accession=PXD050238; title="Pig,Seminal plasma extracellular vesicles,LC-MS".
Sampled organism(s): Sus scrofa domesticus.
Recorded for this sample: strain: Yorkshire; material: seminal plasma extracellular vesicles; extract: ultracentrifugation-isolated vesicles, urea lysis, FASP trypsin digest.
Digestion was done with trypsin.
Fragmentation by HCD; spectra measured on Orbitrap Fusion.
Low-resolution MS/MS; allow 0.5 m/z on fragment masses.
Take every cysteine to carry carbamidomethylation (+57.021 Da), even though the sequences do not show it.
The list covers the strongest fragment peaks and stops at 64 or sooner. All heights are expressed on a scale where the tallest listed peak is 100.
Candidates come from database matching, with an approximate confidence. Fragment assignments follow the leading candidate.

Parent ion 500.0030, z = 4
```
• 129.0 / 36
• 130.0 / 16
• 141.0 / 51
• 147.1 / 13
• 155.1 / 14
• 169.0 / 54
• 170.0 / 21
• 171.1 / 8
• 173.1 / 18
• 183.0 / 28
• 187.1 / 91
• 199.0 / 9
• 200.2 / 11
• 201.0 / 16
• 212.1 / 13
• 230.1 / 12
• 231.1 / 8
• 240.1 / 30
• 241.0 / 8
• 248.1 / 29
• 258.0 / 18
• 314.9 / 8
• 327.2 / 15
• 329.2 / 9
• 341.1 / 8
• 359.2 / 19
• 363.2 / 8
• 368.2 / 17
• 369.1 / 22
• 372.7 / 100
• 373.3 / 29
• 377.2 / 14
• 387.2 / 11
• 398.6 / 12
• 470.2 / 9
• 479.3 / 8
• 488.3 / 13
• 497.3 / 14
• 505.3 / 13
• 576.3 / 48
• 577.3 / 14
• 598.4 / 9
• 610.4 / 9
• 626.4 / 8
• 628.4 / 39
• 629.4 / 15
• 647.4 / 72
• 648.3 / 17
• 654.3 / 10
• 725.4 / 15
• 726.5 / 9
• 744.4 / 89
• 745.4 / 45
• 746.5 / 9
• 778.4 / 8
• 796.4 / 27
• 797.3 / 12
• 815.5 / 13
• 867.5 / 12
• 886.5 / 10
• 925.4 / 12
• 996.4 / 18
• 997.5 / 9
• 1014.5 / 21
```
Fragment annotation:
| m/z | ion |
|---|---|
| 147.1 | y1 +K |
| 248.1 | y2 +T |
| 377.2 | y3 +E |
| 505.3 | y4 +Q |
| 576.3 | y5 +A |
| 647.4 | y6 +A |
| 744.4 | y7 +P |
| 372.7 | y7++ |
| 815.5 | y8 +A |
| 886.5 | y9 +A |
| 201.0 | b2 +EA |
| 258.0 | b3 +G |
| 387.2 | b4 +E |
| 1014.5 | b10 |
| 129.0 | y1-H2O |
| 488.3 | y4-NH3 |
| 240.1 | b3-H2O |
| 369.1 | b4-H2O |
| 796.4 | b8-H2O |
| 996.4 | b10-H2O |
| 173.1 | a2 |
| 230.1 | a3 or y2-H2O |
| 577.3 | y5 isotope |
| 648.3 | y6 isotope |
| 745.4 | y7 isotope |
| 997.5 | b10-H2O isotope |
Putative peptide: EAGEPTKTEAPAAPAAQETK (secure, 99%)
Modified residues: none
Monoisotopic mass: 1995.9749 Da
Precursor mass error: +4.0 ppm
Explained intensity: 52%
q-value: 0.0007
Source protein: Brain abundant membrane attached signal protein 1 (BASP1, A0A8D0PSH7)
Residues: 145-164
Organism: Sus scrofa